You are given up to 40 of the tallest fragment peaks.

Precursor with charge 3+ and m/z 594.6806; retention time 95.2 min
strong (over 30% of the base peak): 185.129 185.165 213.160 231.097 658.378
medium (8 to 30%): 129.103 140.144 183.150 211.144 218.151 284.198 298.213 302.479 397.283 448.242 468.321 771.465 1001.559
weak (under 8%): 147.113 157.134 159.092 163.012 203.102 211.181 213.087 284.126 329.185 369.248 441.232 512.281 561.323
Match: VIALLAAETELPITEAK
Probability: 0.99
PTMs: none
Error: +0.8 ppm
Intensity explained: 89%
Bond coverage: 10 of 16
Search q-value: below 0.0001
Ion assignments: {"y1-H2O+": 129.103, "y1+": 147.113, "IA-CO internal": 157.134, "LP-CO internal": 183.150, "IA internal": 185.129, "a2+": 185.165, "ET-CO internal": 203.102, "LP internal": 211.144, "ET-H2O internal": 213.087, "b2+": 213.160, "y2+": 218.151, "ET internal": 231.097, "b3+": 284.198, "IAL internal": 298.213, "y3-H2O+": 329.185, "ALLA internal": 369.248, "b4+": 397.283, "y4+": 448.242, "y5+": 561.323, "y6+": 658.378, "y7+": 771.465, "y9+": 1001.559}

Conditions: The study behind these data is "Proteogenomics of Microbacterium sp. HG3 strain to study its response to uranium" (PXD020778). The sample comes from Microbacterium sp. Sample conditions: strain: HG3. Protein digestion was performed with trypsin. Measurements were performed with Q Exactive HF as the instrument.